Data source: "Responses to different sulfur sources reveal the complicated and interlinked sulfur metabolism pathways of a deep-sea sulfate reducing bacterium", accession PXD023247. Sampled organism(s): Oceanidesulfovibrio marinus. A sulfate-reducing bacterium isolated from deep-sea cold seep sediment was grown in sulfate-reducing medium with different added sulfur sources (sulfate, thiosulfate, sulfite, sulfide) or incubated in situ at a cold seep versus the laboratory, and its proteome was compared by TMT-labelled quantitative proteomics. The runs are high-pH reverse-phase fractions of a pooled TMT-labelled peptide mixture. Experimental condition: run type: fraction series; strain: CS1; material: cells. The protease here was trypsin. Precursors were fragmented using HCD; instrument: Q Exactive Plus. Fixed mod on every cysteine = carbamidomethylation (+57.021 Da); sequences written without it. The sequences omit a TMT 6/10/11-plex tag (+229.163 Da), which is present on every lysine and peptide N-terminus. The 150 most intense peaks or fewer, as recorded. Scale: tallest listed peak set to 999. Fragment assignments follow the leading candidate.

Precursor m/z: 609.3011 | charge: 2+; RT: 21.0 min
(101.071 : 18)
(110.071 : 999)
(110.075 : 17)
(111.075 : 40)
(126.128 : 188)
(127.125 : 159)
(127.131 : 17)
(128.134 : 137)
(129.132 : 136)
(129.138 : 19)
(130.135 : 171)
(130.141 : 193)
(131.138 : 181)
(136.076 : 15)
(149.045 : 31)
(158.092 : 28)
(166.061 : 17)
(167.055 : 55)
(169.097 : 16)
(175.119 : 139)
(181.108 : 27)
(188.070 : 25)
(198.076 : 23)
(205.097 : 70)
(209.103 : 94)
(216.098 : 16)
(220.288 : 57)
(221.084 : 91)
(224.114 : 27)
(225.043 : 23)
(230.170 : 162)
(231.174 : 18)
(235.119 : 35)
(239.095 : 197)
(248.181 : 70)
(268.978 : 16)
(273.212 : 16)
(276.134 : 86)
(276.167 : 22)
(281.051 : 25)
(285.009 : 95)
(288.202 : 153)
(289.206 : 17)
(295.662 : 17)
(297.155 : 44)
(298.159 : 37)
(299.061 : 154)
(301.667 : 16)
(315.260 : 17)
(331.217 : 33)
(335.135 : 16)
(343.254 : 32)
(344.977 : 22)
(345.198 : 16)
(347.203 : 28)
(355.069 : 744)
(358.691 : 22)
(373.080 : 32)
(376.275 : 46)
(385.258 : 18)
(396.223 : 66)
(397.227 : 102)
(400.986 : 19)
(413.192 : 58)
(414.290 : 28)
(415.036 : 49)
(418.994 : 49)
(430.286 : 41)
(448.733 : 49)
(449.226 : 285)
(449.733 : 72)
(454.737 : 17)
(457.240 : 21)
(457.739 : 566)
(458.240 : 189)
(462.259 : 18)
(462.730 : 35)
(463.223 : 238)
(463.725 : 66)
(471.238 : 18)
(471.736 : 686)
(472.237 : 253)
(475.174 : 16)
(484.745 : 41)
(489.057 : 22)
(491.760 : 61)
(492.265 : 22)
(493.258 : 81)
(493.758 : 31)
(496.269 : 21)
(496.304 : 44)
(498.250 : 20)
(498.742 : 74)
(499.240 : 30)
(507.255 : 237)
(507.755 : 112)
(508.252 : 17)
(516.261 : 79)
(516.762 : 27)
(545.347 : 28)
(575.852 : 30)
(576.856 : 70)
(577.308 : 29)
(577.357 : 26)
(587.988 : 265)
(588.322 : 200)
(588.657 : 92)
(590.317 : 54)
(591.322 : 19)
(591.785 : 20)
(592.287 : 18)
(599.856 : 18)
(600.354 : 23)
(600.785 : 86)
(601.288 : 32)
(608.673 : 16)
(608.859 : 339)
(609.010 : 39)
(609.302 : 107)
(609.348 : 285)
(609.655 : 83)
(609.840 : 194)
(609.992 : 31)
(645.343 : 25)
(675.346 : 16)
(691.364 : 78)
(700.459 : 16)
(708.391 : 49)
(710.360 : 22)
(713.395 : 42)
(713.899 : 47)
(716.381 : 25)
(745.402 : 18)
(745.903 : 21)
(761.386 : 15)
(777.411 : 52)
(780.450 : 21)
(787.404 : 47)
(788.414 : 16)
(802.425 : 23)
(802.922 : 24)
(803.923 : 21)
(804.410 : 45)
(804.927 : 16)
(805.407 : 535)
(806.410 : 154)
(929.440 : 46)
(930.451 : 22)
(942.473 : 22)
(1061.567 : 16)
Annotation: imm(H) (110.071), imm(H)+i (111.075), reporter ion (126.128), reporter ion (127.125), reporter ion (127.131), reporter ion (128.134), reporter ion (129.132), reporter ion (129.138), reporter ion (130.135), reporter ion (130.141), reporter ion (131.138), y1 (205.097), intact tag (230.170), intact tag+i (231.174), y2 (276.134), b1 (331.217), y3 (413.192), b2 (430.286), b6-H2O²⁺ (462.730), b6-NH3²⁺ (463.223), b6-NH3²⁺+i (463.725), b6²⁺ (471.736), b6²⁺+i (472.237), b7-H2O²⁺ (498.250), b7-NH3²⁺ (498.742), b7-NH3²⁺+i (499.240), b7²⁺ (507.255), b7²⁺+i (507.755), b7²⁺+2i (508.252), b3 (590.317), b3+i (591.322), precursor-NH3²⁺ (600.785), precursor-NH3²⁺+i (601.288), precursor²⁺ (609.302), b4 (691.364), a5 (777.411), b5 (805.407), b5+i (806.410), b6 (942.473)
Possible peptides:
  TVCTNHAW (confidence 98%)
Modified residues: only the fixed ones
Chemical formula: C50[13C]4H81N14[15N]O15S
Precursor error: +1.2 ppm
Bond coverage: 7 of 7
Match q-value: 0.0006
Cleavage: one end was not made by the enzyme